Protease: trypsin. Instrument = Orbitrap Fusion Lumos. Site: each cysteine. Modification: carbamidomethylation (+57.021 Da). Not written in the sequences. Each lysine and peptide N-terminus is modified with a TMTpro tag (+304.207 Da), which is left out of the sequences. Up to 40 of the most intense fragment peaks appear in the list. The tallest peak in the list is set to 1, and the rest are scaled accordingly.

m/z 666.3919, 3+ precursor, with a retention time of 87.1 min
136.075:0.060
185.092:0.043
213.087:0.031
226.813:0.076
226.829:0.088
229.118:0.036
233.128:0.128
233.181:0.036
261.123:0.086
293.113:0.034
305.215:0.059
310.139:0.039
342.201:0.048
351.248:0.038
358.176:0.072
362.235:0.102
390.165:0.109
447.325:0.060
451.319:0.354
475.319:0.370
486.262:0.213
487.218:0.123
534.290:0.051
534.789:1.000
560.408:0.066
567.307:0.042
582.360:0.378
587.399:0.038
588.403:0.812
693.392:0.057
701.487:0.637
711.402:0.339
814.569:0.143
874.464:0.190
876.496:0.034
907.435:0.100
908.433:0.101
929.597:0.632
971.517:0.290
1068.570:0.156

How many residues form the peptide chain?
Peptide length = 12 residues.

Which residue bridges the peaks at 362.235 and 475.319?
It works out to 113.084, which fits leucine or isoleucine (L/I) (residue mass 113.084).

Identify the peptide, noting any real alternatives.
GLILIDPPYEMK
Estimated probability: 99%

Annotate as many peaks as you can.
451.319 → y1
582.360 → y2
711.402 → y3
874.464 → y4
971.517 → y5
486.262 → y5^2+
1068.570 → y6
534.789 → y6^2+
362.235 → b1
475.319 → b2
588.403 → b3
701.487 → b4
814.569 → b5
929.597 → b6
693.392 → y3-H2O
447.325 → a2
560.408 → a3
185.092 → DP-CO internal
213.087 → DP internal
229.118 → ID internal
233.128 → PY-CO internal
261.123 → PY internal
293.113 → YE internal
310.139 → DPP internal
342.201 → LID internal
358.176 → PPY internal
390.165 → PYE internal
487.218 → PPYE internal
136.075 → imm. Y
305.215 → whole tag